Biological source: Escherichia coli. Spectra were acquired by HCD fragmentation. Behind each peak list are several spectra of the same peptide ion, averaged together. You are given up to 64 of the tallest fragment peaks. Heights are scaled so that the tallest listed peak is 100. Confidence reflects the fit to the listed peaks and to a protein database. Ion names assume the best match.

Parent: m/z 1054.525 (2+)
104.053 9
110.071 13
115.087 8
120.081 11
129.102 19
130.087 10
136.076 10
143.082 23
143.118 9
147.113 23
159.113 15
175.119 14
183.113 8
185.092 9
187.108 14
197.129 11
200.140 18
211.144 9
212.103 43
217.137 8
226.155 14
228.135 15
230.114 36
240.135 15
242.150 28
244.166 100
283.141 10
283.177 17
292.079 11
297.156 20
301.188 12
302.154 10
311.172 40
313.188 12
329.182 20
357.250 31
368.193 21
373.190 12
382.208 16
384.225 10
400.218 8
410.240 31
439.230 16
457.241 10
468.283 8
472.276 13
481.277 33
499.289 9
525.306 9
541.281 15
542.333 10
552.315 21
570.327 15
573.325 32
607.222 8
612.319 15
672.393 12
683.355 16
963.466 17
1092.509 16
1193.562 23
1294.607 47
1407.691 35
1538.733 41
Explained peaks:
147.113	y1 +K
244.166	y2 +P
357.250	y3 +L
472.276	y4 +D
573.325	y5 +T
672.393	y6 +V
963.466	y8 +C(cam)M
1092.509	y9 +E
1193.562	y10 +T
1294.607	y11 +T
1407.691	y12 +I
1538.733	y13 +M
143.082	b2 +AA
230.114	b3 +S
329.182	b4 +V
400.218	b5 +A
457.241	b6 +G
570.327	b7 +L
129.102	y1-H2O
130.087	y1-NH3
226.155	y2-H2O
212.103	b3-H2O
311.172	b4-H2O
382.208	b5-H2O
439.230	b6-H2O
552.315	b7-H2O
683.355	b8-H2O
115.087	a2
301.188	a4
542.333	a7
159.113	int(SV-CO)
187.108	int(SV)
211.144	int(LP)
228.135	int(VAG)
242.150	int(AGL)
292.079	int(C(cam)M)
302.154	int(GLM)
373.190	int(AGLM)
104.053	immonium M
Best match: AASVAGLMITTEC(cam)MVTDLPK
Confidence: very strong, 99%
Modifications: carbamidomethylation on C13 | Molecular formula: C89H154N22O30S3 | Share of listed intensity explained: 71% | Bonds covered: 17 of 19 | Protein match: Chaperonin GroEL (groEL, P0A6F5) | Residues: 507-526 | Protein's organism: Escherichia coli | Order not fixed by the main ion series: C13-M14